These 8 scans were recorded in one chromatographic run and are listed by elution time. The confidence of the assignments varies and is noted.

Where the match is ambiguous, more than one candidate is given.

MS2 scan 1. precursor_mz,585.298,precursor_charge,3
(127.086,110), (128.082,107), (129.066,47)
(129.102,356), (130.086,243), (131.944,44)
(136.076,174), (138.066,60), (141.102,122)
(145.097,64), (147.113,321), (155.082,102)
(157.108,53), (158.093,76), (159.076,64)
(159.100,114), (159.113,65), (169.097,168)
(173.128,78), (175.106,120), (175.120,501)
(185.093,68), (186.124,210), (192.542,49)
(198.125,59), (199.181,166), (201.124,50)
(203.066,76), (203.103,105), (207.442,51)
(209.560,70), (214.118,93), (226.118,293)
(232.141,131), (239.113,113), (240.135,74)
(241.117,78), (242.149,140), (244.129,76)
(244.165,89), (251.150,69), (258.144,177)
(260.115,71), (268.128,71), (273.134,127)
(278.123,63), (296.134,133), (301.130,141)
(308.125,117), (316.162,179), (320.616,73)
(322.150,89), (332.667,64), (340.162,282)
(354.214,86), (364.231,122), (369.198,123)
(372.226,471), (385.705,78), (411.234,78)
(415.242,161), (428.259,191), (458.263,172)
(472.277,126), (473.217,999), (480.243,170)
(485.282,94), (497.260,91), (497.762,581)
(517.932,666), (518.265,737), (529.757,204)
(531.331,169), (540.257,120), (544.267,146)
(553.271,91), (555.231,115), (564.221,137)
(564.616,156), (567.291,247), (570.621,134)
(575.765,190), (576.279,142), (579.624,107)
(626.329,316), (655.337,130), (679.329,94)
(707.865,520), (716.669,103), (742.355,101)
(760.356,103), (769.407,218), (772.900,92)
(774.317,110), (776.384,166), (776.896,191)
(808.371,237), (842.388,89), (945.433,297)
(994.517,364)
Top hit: TTHYGSLPQK(cam)SQHGR, leaning
Labelled peaks: 175.120 y1, 232.141 y2, 369.198 y3, 497.260 y4, 769.407 y6, 994.517 y8, 497.762 y8^2, 626.329 y11^2, 707.865 y12^2, 776.384 y13^2, 517.932 y13^3, 203.103 b2, 340.162 b3, 760.356 b7, 157.108 y1-18, 158.093 y1-17, 185.093 b2-18, 322.150 b3-18, 742.355 b7-18, 175.106 a2, 579.624 prec-17^3, 240.135 internal GSL-18, 258.144 internal GSL, 308.125 internal YGS, 411.234 internal PQK(cam), 136.076 imm(Y), 518.265 y13^3 13C

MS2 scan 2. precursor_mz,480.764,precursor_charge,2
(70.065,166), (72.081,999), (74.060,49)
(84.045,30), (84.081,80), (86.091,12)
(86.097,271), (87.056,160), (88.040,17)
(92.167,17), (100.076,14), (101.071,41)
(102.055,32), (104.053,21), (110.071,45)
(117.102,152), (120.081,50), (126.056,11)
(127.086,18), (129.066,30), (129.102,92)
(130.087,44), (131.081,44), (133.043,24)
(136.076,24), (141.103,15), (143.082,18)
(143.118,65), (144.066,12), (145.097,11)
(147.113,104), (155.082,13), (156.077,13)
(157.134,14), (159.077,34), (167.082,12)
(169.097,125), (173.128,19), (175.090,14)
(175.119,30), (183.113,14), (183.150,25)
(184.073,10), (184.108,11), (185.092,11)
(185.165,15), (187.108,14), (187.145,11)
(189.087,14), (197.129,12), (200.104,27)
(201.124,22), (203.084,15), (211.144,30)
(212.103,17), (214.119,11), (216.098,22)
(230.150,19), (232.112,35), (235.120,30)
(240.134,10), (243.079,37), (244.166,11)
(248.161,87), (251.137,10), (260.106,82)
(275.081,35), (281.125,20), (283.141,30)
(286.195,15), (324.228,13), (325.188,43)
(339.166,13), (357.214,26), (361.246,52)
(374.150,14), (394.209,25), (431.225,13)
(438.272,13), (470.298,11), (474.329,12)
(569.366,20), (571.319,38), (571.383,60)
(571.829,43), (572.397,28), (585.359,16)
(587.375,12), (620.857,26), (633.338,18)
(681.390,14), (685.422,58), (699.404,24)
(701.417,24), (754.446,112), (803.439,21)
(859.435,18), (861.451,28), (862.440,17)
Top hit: VC(cam)NP(ox)IITK, leaning
Labelled peaks: 147.113 y1, 248.161 y2, 361.246 y3, 474.329 y4, 587.375 y5, 701.417 y6, 861.451 y7, 431.225 y7^2, 260.106 b2, 374.150 b3, 129.102 y1-18, 130.087 y1-17, 230.150 y2-18, 569.366 y5-18, 232.112 a2, 275.081 internal C(cam)N, 70.065 imm(P), 72.081 imm(V), 74.060 imm(T), 84.081 imm(K-17), 86.097 imm(L/I), 87.056 imm(N), 133.043 imm(C(cam))

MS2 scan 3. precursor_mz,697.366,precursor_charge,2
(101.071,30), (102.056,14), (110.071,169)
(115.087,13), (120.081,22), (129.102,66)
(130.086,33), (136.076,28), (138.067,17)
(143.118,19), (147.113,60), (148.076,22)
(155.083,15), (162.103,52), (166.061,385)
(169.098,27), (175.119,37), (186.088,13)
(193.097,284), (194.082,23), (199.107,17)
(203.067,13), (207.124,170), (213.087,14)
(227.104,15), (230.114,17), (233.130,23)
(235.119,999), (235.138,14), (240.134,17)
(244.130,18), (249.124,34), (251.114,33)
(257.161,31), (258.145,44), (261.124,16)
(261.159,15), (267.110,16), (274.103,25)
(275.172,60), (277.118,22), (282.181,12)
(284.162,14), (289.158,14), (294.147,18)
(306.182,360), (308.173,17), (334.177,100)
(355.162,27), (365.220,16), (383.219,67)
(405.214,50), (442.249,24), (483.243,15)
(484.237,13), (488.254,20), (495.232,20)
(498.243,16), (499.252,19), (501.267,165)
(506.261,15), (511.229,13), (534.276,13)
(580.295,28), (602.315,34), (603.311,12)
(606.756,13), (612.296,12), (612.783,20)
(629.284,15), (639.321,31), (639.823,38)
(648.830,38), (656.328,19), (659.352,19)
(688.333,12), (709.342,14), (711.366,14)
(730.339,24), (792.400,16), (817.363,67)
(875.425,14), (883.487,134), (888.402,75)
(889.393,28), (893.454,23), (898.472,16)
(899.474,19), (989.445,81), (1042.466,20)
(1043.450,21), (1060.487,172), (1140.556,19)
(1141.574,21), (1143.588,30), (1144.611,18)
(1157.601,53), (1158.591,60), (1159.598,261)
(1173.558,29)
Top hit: PHP(ox)YPALTPEQK, leaning
Labelled peaks: 147.113 y1, 275.172 y2, 501.267 y4, 602.315 y5, 883.487 y8, 442.249 y8^2, 1159.598 y10, 580.295 y10^2, 648.830 y11^2, 235.119 b2, 511.229 b4, 792.400 b7, 893.454 b8, 129.102 y1-18, 130.086 y1-17, 257.161 y2-18, 258.145 y2-17, 484.237 y4-17, 1141.574 y10-18, 639.823 y11-18^2, 875.425 b8-18, 207.124 a2, 169.098 internal PA, 199.107 internal TP, 227.104 internal PE, 233.130 internal YP-28, 249.124 internal P(ox)Y-28, 251.114 internal HP(ox), 261.124 internal YP, 277.118 internal P(ox)Y, 282.181 internal PAL, 355.162 internal PEQ, 101.071 imm(Q), 102.056 imm(E), 110.071 imm(H), 136.076 imm(Y)

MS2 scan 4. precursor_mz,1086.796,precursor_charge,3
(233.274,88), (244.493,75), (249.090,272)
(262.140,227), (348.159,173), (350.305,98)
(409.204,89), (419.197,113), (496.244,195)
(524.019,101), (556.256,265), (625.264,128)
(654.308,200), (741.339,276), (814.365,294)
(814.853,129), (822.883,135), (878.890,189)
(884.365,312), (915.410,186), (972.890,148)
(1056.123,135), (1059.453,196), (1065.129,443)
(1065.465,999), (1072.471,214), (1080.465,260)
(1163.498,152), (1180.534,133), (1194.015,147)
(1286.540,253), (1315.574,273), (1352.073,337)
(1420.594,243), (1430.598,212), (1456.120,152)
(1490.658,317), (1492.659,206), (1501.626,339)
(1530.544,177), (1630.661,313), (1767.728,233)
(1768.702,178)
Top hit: M(ox)TVAHMWFDN(deam)QIHEADTTEDQSGTSFDK, tentative or M(ox)TVAHMWFDNQ(deam)IHEADTTEDQSGTSFDK, doubtful or M(ox)TVAHMWFDNQIHEADTTEDQSGTSFDK selected as M+1, doubtful
Labelled peaks (first sequence): 262.140 y2, 409.204 y3, 496.244 y4, 654.308 y6, 741.339 y7, 1315.574 y12, 1430.598 y13, 1501.626 y14, 1630.661 y15, 1767.728 y16, 884.365 y16^2, 1286.540 y22^2, 1352.073 y23^2, 1420.594 y24^2, 1456.120 y25^2, 249.090 b2, 348.159 b3, 419.197 b4, 556.256 b5, 814.853 b13^2, 1065.465 prec-64^3

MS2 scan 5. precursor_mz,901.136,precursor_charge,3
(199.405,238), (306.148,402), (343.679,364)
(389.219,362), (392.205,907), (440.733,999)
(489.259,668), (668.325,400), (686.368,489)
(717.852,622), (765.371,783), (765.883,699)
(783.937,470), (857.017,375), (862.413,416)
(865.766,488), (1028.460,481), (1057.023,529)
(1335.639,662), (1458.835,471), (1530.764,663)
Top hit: EPPAPPPPPPPPPPPPLPTYASC(cam)SSR selected as M+1, tentative
Labelled peaks: 1028.460 y9, 1335.639 y12, 668.325 y12^2, 765.371 y14^2, 862.413 y16^2, 306.148 b3-18, 389.219 internal PPPP

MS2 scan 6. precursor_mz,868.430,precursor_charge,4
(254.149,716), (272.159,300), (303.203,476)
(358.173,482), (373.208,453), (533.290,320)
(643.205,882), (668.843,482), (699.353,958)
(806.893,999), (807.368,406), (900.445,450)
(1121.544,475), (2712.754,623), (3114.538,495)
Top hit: GTITLELLDHNEAYTWTNPTC(cam)C(cam)VHNIIVGK selected as M+1, tentative or GTITLELLDHNEAYTWTN(deam)PTC(cam)C(cam)VHNIIVGK, doubtful
The 1 Da shift has two readings: isotope or deamidation.
Labelled peaks (first sequence): 303.203 y3, 699.353 y12^2, 806.893 y14^2, 272.159 b3, 373.208 b4, 668.843 b12^2, 254.149 b3-18

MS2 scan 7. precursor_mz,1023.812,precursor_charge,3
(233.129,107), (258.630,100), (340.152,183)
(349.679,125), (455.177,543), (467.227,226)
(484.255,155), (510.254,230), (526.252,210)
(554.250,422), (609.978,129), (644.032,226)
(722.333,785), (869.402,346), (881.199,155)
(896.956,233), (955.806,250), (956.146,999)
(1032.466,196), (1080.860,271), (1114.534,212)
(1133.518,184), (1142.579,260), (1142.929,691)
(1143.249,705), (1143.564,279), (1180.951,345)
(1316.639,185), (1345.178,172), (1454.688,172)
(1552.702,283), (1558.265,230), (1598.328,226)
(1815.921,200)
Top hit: QGANIVSLPEC(cam)FNSPYGTTYFPDYAEK selected as M+1, leaning or QGANIVSLPEC(cam)FN(deam)SPYGTTYFPDYAEK, doubtful
The 1 Da shift has two readings: isotope or deamidation.
Labelled peaks (first sequence): 510.254 y4, 722.333 y6, 869.402 y7, 1032.466 y8, 1133.518 y9, 484.255 b5, 1316.639 b12, 467.227 b5-17

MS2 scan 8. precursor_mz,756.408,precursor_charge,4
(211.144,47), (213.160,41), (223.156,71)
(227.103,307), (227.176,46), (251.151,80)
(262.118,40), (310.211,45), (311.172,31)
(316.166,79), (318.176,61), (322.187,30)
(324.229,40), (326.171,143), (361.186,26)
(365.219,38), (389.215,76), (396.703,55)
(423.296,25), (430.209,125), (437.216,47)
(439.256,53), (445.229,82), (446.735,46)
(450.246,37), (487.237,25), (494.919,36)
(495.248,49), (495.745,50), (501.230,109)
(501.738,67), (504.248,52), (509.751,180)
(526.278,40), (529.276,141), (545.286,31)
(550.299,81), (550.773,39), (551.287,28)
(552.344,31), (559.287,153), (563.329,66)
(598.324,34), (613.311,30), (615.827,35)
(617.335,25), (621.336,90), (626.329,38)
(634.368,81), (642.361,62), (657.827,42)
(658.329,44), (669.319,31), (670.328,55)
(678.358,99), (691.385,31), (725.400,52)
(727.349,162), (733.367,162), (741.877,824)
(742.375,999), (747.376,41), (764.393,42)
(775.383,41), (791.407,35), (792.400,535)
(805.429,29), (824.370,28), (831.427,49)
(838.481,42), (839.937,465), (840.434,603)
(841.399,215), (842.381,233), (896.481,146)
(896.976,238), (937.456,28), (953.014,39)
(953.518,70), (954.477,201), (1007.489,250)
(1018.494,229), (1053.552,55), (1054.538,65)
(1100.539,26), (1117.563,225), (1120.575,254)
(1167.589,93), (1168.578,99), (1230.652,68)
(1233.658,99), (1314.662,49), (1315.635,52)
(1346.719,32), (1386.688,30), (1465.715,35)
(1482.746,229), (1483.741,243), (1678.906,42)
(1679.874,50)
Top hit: HIADLAGNPEVILPVPAFNVINGGSHAGNK selected as M+1, leaning or HIADLAGNPEVILPVPAFN(deam)VINGGSHAGNK, doubtful
The 1 Da shift has two readings: isotope or deamidation.
Labelled peaks (first sequence): 318.176 y3, 389.215 y4, 526.278 y5, 613.311 y6, 670.328 y7, 727.349 y8, 841.399 y9, 954.477 y10, 1053.552 y11, 1167.589 y12, 1314.662 y13, 657.827 y13^2, 1482.746 y15, 741.877 y15^2, 494.919 y15^3, 791.407 y16^2, 839.937 y17^2, 896.481 y18^2, 953.014 y19^2, 251.151 b2, 322.187 b3, 437.216 b4, 550.299 b5, 621.336 b6, 311.172 b6^2, 678.358 b7, 792.400 b8, 396.703 b8^2, 445.229 b9^2, 1018.494 b10, 509.751 b10^2, 1117.563 b11, 559.287 b11^2, 1230.652 b12, 615.827 b12^2, 824.370 y9-17, 937.456 y10-17, 1465.715 y15-17, 733.367 y15-17^2, 831.427 y17-17^2, 1100.539 b11-17, 550.773 b11-17^2, 223.156 a2, 211.144 internal LP, 213.160 internal VI, 227.103 internal PE, 227.176 internal IL, 262.118 internal FN, 310.211 internal LPV, 316.166 internal PAF, 324.229 internal ILP, 326.171 internal PEV, 361.186 internal FNV, 365.219 internal PVPA, 423.296 internal VILP, 430.209 internal PAFN, 439.256 internal PEVI, 529.276 internal PAFNV, 626.329 internal PVPAFN, 642.361 internal PAFNVI, 658.329 y13^2 13C, 742.375 y15^2 13C, 840.434 y17^2 13C, 896.976 y18^2 13C, 953.518 y19^2 13C, 1483.741 y15 13C

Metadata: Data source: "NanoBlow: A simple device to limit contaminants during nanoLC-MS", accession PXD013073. Taxonomy: Mus musculus. Experimental condition: material: brain tryptic digest; dose: 100 ng peptide injected. Proteins were subjected to digestion with trypsin. For these measurements the instrument was Q Exactive and fragmentation was done by HCD.